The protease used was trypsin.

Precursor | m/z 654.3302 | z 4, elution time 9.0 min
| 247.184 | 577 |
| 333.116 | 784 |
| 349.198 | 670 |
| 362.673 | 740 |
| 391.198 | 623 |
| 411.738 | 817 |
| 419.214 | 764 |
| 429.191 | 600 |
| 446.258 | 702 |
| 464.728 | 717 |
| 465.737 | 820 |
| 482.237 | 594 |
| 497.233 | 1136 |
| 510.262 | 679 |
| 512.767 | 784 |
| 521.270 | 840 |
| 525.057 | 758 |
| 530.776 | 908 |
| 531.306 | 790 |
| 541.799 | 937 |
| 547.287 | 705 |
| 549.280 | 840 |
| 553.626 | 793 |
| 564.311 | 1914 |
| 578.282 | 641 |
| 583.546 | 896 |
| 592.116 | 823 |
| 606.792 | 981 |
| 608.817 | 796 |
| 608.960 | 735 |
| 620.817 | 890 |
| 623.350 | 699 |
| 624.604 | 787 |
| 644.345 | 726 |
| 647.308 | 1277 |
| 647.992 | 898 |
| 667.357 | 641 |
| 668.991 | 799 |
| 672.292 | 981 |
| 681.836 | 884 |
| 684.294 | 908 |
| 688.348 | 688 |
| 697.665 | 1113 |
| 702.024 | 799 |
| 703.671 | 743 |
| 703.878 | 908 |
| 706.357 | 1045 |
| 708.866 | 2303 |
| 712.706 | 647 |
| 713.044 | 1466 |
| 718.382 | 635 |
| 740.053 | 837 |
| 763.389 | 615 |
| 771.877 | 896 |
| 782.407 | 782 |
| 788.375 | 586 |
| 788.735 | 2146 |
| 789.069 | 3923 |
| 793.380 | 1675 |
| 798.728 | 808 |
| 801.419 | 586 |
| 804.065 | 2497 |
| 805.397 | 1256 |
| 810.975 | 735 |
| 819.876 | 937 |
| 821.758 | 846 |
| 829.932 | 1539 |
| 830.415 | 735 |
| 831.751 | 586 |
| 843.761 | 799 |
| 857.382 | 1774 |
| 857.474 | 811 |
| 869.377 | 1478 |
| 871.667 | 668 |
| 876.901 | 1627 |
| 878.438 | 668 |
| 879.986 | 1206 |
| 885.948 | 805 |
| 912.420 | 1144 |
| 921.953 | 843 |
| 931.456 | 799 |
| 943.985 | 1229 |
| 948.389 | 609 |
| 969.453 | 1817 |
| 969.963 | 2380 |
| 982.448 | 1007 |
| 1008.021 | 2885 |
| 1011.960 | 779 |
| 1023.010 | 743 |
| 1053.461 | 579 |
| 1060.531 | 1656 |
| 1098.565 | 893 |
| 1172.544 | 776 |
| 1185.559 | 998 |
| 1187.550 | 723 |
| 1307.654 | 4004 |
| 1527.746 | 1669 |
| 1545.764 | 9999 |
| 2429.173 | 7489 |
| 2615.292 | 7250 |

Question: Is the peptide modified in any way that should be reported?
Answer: Yes, record oxidation on M4.

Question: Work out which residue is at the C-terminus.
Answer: K (lysine).

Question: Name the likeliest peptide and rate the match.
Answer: SVEM(+15.99)HKEVLEEARPGDNIGFNVK, almost certain, 99%

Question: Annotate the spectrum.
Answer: 429.191 -> b7^2 | 497.233 -> int(PGDNI) | 530.776 -> y10^2 | 547.287 -> y5-NH3 | 553.626 -> y15^3 | 564.311 -> y5 | 608.817 -> y11^2 | 644.345 -> y12^2 | 708.866 -> y13^2 | 793.380 -> b7-CH4SO | 829.932 -> y15^2 | 857.382 -> b7 | 912.420 -> b16^2 | 943.985 -> y17^2 | 969.453 -> b17^2 | 1008.021 -> y18^2 | 1060.531 -> y10 | 1307.654 -> parent^2 | 1527.746 -> y14-H2O | 1545.764 -> y14

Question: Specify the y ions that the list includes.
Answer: y5, y10, y11, y12, y13, y14, y15, y17 and y18.

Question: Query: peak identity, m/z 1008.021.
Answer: Ion y18^2 is the peak at m/z 1008.021: the last 18 residues (KEVLEEARPGDNIGFNVK), charge 2+.

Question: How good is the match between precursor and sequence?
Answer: +2.3 ppm, based on a calculated m/z of 654.3287.